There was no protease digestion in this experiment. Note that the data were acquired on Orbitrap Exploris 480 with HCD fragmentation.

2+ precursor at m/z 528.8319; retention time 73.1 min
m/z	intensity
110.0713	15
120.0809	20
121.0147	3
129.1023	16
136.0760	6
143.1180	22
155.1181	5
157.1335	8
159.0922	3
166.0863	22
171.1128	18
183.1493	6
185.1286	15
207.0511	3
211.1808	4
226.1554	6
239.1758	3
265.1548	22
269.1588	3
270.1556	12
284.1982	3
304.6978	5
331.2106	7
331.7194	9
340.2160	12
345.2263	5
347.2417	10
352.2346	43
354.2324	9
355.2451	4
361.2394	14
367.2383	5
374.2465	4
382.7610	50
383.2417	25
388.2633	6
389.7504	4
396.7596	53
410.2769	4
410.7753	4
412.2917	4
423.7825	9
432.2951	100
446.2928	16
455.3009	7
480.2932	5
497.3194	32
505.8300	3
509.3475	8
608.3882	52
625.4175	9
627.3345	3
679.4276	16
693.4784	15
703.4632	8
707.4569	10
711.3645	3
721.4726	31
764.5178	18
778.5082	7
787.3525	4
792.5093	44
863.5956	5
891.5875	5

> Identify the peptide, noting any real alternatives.
1) (ac)-ARLPKLAVF [99%]

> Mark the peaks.
b_7++ at 396.7596 | b_5 at 608.3882 | b_7 at 792.5093 | b_6-H2O++ at 352.2346 | b_6 at 721.4726 | b_3 at 383.2417 | y_1 at 166.0863 | AV-CO internal at 143.1180 | y_2 at 265.1548 | imm F at 120.0809 | AV internal at 171.1128 | a_7 at 764.5178 | b_8++ at 446.2928 | LA internal at 185.1286 | a_6 at 693.4784 | b_6++ at 361.2394 | b_2 at 270.1556 | PKLAV internal at 509.3475 | LA-CO internal at 157.1335 | b_6-H2O at 703.4632 | PK internal at 226.1554 | b_5++ at 304.6978 | b_4 at 480.2932 | a_3 at 355.2451 | KLAV internal at 412.2917 | PKLA internal at 410.2769 | LAV internal at 284.1982

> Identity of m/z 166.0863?
The peak at m/z 166.0863 is the ion y_1, which here means the last residue (F), charge 1+.

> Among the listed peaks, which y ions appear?
y1 and y2.

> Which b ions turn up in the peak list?
b2, b3, b4, b5, b6, b7 and b8.

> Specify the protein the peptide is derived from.
Magnesium-dependent phosphatase 1 (MDP1, Q86V88, Homo sapiens), residues 2 to 10.